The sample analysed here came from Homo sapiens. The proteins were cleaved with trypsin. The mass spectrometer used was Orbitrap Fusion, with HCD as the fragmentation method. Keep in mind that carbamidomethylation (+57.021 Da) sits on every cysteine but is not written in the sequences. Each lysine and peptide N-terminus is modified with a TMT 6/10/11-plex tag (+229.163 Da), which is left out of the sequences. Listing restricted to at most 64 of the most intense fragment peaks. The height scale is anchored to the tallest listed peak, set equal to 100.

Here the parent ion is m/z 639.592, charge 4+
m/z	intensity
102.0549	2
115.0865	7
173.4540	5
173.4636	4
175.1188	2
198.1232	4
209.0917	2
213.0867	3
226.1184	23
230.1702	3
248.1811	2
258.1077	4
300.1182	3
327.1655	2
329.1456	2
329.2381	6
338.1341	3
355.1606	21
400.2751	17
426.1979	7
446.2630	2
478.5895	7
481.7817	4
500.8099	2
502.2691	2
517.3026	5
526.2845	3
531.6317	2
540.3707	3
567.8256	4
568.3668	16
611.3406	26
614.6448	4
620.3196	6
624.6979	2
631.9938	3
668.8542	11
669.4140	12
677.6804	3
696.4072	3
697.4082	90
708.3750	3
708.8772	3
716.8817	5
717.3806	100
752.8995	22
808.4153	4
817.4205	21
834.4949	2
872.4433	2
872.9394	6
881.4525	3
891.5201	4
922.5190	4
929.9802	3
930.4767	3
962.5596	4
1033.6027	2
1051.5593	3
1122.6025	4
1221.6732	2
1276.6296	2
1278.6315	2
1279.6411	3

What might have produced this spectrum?
VAPAEPQEAPDSTAAGGSASKR (confidence 0.99)

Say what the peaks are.
immonium E at 102.0549, y1 at 175.1188, int. PQ-CO at 198.1232, int. PD at 213.0867, int. PQ at 226.1184, intact tag at 230.1702, int. QE at 258.1077, int. PDS at 300.1182, int. QEA at 329.1456, b1 at 329.2381, int. EPQ at 355.1606, b2 at 400.2751, int. AEPQ at 426.1979, y7++ at 446.2630, y13+++ at 478.5895, y8++ at 481.7817, y14+++ at 502.2691, y9++ at 517.3026, a4 at 540.3707, y10++ at 567.8256, b4 at 568.3668, y11++ at 611.3406, y17+++ at 620.3196, y12++ at 668.8542, a5 at 669.4140, b5 at 697.4082, y13-H2O++ at 708.3750, y13-H2O++ isotope at 708.8772, y13++ at 717.3806, y14++ at 752.8995, y15-H2O++ at 808.4153, y15++ at 817.4205, y6 at 834.4949, y16-H2O++ at 872.4433, y16-NH3++ at 872.9394, y16++ at 881.4525, y7 at 891.5201, b7 at 922.5190, y17++ at 929.9802, y17++ isotope at 930.4767, y8 at 962.5596, y9 at 1033.6027, b8 at 1051.5593, b9 at 1122.6025, y11 at 1221.6732

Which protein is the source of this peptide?
Triokinase/FMN cyclase (TKFC, Q3LXA3), residues 352 to 373.

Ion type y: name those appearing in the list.
y1, y6, y7, y8, y9, y10, y11, y12, y13, y14, y15, y16 and y17.

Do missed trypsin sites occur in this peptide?
1 found, after K21.

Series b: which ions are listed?
b1, b2, b4, b5, b7, b8 and b9.